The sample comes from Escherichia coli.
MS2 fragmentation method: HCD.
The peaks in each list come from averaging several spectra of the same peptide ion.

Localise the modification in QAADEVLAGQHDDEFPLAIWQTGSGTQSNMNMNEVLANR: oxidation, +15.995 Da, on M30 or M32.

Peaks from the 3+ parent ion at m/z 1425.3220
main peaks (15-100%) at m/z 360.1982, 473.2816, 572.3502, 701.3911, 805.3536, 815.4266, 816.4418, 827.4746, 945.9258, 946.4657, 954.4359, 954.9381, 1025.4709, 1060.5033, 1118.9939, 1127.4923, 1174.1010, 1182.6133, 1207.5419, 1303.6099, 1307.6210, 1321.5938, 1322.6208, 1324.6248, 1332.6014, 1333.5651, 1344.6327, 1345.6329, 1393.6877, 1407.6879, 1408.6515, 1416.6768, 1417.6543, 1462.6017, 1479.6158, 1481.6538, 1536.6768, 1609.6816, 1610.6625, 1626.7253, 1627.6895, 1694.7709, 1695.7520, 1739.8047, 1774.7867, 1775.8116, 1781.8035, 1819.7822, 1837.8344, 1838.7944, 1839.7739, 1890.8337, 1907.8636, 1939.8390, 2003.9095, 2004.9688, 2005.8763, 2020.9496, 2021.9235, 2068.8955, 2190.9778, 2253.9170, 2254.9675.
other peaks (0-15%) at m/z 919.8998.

The position is M30, as in QAADEVLAGQHDDEFPLAIWQTGSGTQSNM[Oxidation]NMNEVLANR. Ion evidence (y8 at 946.4657 and y9 at 1060.5033) fits M30, not M32.

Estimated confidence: 0.98
Annotated peaks: y3 +ANR (360.20) | y4 +L (473.28) | y5 +V (572.35) | y6 +E (701.39) | y7 +N (815.43) | y8 +M (946.47) | y9 +N (1060.50) | y10 +M[Oxidation] (1207.54) | y11 +N (1321.59) | y12 +S (1408.65) | y13 +Q (1536.68) | y15 +GT (1694.77) | y16 +S (1781.80) | y17 +G (1838.79) | y17²⁺ (919.90) | y18 +T (1939.84) | y20²⁺ +WQ (1127.49) | y24²⁺ (1324.62) | b14 (1479.62) | b15 +F (1626.73) | b18 +PLA (1907.86) | b18²⁺ (954.44) | b19 +I (2020.95) | y11-H2O (1303.61) | y12-CH4SO (1344.63) | y17-CH4SO (1774.79) | y19-H2O²⁺ (1025.47) | y20-NH3²⁺ (1118.99) | b13-H2O (1332.60) | b13-NH3 (1333.57) | b14-NH3 (1462.60) | b15-NH3 (1609.68) | b15-NH3²⁺ (805.35) | b17-NH3 (1819.78) | b18-NH3 (1890.83) | b18-NH3²⁺ (945.93) | b19-NH3 (2003.91) | y7 13C (816.44) | b18²⁺ 13C (954.94) | y12-CH4SO 13C (1345.63) | b15-NH3 13C (1610.66) | y15 13C (1695.75) | y17-CH4SO 13C (1775.81) | y17 13C (1839.77) | b19 13C (2021.92)